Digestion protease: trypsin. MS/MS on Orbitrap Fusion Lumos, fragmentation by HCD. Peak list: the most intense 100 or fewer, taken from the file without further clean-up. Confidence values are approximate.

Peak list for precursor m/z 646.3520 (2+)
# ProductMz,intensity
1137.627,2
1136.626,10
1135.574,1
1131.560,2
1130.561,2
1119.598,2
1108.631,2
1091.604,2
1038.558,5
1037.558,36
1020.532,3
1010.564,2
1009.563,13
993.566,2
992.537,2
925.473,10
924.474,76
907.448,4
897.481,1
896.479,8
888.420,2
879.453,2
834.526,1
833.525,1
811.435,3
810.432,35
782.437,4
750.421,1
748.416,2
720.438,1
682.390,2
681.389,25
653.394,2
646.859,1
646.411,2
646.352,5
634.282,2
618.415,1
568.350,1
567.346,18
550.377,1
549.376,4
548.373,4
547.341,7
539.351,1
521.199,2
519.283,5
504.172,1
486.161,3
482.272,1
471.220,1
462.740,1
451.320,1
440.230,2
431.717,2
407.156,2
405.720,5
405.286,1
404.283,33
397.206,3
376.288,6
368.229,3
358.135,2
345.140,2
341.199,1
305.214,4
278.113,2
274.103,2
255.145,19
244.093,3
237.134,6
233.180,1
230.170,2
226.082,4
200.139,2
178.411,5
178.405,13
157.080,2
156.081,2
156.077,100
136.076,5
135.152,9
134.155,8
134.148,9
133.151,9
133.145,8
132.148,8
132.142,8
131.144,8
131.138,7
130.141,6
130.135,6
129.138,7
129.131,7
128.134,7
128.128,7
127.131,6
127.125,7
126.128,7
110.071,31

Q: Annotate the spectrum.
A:
* 110.071 = H immonium
* 126.128 = reporter ion
* 127.125 = reporter ion
* 127.131 = reporter ion
* 128.128 = reporter ion
* 128.134 = reporter ion
* 129.131 = reporter ion
* 129.138 = reporter ion
* 130.135 = reporter ion
* 130.141 = reporter ion
* 131.138 = reporter ion
* 131.144 = reporter ion
* 132.142 = reporter ion
* 132.148 = reporter ion
* 133.145 = reporter ion
* 133.151 = reporter ion
* 134.148 = reporter ion
* 134.155 = reporter ion
* 135.152 = reporter ion
* 136.076 = Y immonium
* 156.077 = y1
* 157.080 = y1 13C
* 226.082 = internal NE-H2O
* 237.134 = y2-H2O
* 244.093 = internal NE
* 255.145 = y2
* 278.113 = internal YN
* 305.214 = whole tag
* 358.135 = internal NEN
* 368.229 = y3
* 376.288 = a1
* 404.283 = b1
* 405.286 = b1 13C
* 407.156 = internal YNE
* 471.220 = internal NENL
* 482.272 = y4
* 521.199 = internal YNEN
* 539.351 = a2
* 567.346 = b2
* 568.350 = b2 13C
* 646.352 = p++
* 646.859 = p++ 13C
* 653.394 = a3
* 681.389 = b3
* 682.390 = b3 13C
* 782.437 = a4
* 810.432 = b4
* 811.435 = b4 13C
* 888.420 = y7
* 896.479 = a5
* 897.481 = a5 13C
* 907.448 = b5-NH3
* 924.474 = b5
* 925.473 = b5 13C
* 1009.563 = a6
* 1010.564 = a6 13C
* 1020.532 = b6-NH3
* 1037.558 = b6
* 1038.558 = b6 13C
* 1108.631 = a7
* 1119.598 = b7-NH3
* 1136.626 = b7
* 1137.627 = b7 13C

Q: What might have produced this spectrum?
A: [TMTpro]-VYNENLVH (prob. 99%)

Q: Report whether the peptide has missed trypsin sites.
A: It has none.